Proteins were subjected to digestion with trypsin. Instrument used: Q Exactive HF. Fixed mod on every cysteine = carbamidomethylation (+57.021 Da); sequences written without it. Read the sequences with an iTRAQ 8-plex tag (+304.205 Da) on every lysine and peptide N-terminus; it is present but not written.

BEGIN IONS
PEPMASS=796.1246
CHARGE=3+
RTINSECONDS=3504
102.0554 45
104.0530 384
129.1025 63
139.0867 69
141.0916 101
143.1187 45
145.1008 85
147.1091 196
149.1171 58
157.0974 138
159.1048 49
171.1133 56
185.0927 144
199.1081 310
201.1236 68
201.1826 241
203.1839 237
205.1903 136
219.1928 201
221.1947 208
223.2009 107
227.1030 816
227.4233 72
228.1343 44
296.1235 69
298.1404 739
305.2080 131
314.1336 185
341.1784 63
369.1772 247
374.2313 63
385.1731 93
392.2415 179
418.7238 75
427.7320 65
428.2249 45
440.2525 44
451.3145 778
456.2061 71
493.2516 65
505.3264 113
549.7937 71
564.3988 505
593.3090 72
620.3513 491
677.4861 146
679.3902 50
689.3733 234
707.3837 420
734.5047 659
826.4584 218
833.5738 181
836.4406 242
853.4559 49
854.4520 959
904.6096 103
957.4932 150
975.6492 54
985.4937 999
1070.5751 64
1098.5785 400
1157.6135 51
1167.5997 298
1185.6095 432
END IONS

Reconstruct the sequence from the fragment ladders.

The neutral mass calculated from the precursor m/z 796.1246 and charge 3+ is 2385.352 Da.

The y ladder begins at 19.018 (water plus a proton) and is read from the C-terminus:
y1 451.3145: +432.2967 = K(+304.21)
y2 564.3988: +113.0843 = L/I
y3 677.4861: +113.0873 = L/I
y4 734.5047: +57.0186 = G
y5 833.5738: +99.0691 = V
y6 904.6096: +71.0358 = A
y7 975.6492: +71.0396 = A
Subtracting the last y ion from MH+: 1410.71 = a gap (residues unknown)

b series | from N-terminus | start H+ (1.007):
b1 392.2415: +391.2342 = S with the terminal +304.21
b2 505.3264: +113.0849 = L/I
b3 620.3513: +115.0249 = D
b4 707.3837: +87.0324 = S
b5 854.4520: +147.0683 = F
b6 985.4937: +131.0417 = M
b7 1098.5785: +113.0848 = L/I
b8 1185.6095: +87.0310 = S

b 1185.6095 plus y 975.6492 differs from the neutral mass plus two protons by 226.11 = possibly E + P

Sequence with mass gaps: SLDSFMLS<226.11>AAVGLLK. Each L may be isoleucine.

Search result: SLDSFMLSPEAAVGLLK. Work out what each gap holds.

226.11: PE, 226.095 by calculation
Peptide mass: 2385.344 Da (calculated).

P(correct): 0.99
Assigned peaks: 985.49 -> b(6), 854.45 -> b(5), 227.10 -> int PE, 451.31 -> y(1), 298.14 -> int PEA, 734.50 -> y(4), 564.40 -> y(2), 620.35 -> b(3), 1185.61 -> b(8), 707.38 -> b(4), 1098.58 -> b(7), 104.05 -> M immonium, 199.11 -> int PE-28, 1167.60 -> b(8)-18, 369.18 -> int PEAA, 836.44 -> b(5)-18, 689.37 -> b(4)-18, 826.46 -> a(5), 314.13 -> int SPE, 833.57 -> y(5), 392.24 -> b(1), 957.49 -> a(6), 677.49 -> y(3), 185.09 -> int SP, 157.10 -> int VG, 505.33 -> b(2), 904.61 -> y(6), 385.17 -> int SPEA, 296.12 -> int SPE-18, 201.12 -> int LS, 1070.58 -> a(7), 129.10 -> int VG-28, 171.11 -> int AV, 975.65 -> y(7), 1157.61 -> a(8), 679.39 -> a(4), 143.12 -> int AV-28, 102.06 -> E immonium, 228.13 -> int AVG